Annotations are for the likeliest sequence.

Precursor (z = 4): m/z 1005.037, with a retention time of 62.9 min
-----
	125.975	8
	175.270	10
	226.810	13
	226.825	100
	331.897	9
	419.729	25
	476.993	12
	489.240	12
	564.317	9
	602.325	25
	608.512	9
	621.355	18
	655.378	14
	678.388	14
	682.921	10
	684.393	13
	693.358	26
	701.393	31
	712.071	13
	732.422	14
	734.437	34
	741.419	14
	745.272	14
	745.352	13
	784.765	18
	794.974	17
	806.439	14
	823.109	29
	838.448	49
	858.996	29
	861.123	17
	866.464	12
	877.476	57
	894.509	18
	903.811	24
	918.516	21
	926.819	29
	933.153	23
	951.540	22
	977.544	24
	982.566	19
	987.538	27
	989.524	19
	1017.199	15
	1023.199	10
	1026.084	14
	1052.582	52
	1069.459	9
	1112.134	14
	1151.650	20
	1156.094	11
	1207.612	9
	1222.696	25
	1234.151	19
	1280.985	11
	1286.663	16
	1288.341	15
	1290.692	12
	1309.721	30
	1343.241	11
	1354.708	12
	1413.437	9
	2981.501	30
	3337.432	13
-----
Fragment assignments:
ion	m/z
y4	489.24
y5	602.33
y6	701.39
y7	838.45
y7 2+	419.73
y8	951.54
y9	1052.58
y10	1151.65
y11	1222.70
y12	1309.72
b3	621.36
b4	734.44
b7 2+	682.92
b9 2+	794.97
b10 2+	859.00
b15 3+	741.42
b18 2+	1290.69
b19 2+	1354.71
Call: (tmtpro)-NTTIPTK(tmtpro)HSQVFSTAEDNQSAVTIHVLQGER
Estimated confidence: 99%
Alternatives: -
Calculated monoisotopic mass: 4016.1213 Da
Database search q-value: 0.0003
Observed mass: 4016.119 Da
Stretches of unproven order: N1-T3, P5-K7, H8-S9, V11-A15, E16-N18, Q28-R31

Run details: Proteolysis was carried out with trypsin. MS used: Orbitrap Fusion Lumos.